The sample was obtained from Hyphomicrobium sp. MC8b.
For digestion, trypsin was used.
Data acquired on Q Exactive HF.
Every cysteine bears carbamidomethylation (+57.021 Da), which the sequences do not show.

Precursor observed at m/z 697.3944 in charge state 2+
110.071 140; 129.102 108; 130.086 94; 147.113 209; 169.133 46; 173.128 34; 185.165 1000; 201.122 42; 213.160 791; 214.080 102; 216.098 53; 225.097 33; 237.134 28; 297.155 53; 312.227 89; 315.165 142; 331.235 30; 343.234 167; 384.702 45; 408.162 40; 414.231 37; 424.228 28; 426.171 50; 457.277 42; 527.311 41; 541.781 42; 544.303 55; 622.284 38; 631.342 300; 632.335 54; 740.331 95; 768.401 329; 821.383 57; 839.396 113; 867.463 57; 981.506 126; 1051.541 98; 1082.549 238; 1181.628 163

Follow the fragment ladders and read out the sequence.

In neutral form, the 2+ precursor at m/z 697.3944 has a mass of 1392.774 Da.

y ladder, starting at 19.018 for water plus a proton, read from the C-terminus:
y1 147.113: +128.095 = K
y3 343.234: +196.121 = tentatively P + V, order unknown
y4 457.277: +114.043 = N
y5 544.303: +87.026 = S
y6 631.342: +87.039 = S
y7 768.401: +137.059 = H
y8 867.463: +99.062 = V
y9 981.506: +114.043 = N
y10 1082.549: +101.043 = T
y11 1181.628: +99.079 = V
The gap from the last y ion to the whole peptide (MH+) is 212.15, which corresponds to tentatively L/I + V, order unknown

b ions, from the N-terminus, starting at a proton (1.007):
b2 213.160: +212.153 = tentatively L/I + V, order unknown
b3 312.227: +99.067 = V
b5 527.311: +215.084 = tentatively N + T, or Q + S, order unknown
b ion 1051.541: +524.230 = a gap (residues unknown)
End of the b ladder to MH+ - H2O: 324.23 = a gap (residues unknown)

From these steps alone: [212.153 Da]VTNVHSSN[196.121 Da]K.

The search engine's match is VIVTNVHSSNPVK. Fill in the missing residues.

VI accounts for the 212.153 gap (calc. 212.152).
PV accounts for the 196.121 gap (calc. 196.121).
Peptide mass: 1392.773 Da (calculated).

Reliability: 99%
Peak annotations:
* 110.071 = imm. H
* 129.102 = y1-H2O
* 130.086 = y1-NH3
* 147.113 = y1
* 173.128 = internal-VT-CO
* 185.165 = a2
* 201.122 = internal-VT
* 213.160 = b2
* 216.098 = internal-TN
* 225.097 = internal-HS
* 237.134 = internal-VH
* 297.155 = internal-VTN-H2O
* 312.227 = b3
* 315.165 = internal-VTN
* 343.234 = y3
* 384.702 = y7^2
* 414.231 = internal-VTNV
* 426.171 = internal-HSSN
* 457.277 = y4
* 527.311 = b5
* 541.781 = y10^2
* 544.303 = y5
* 631.342 = y6
* 768.401 = y7
* 867.463 = y8
* 981.506 = y9
* 1051.541 = b10
* 1082.549 = y10
* 1181.628 = y11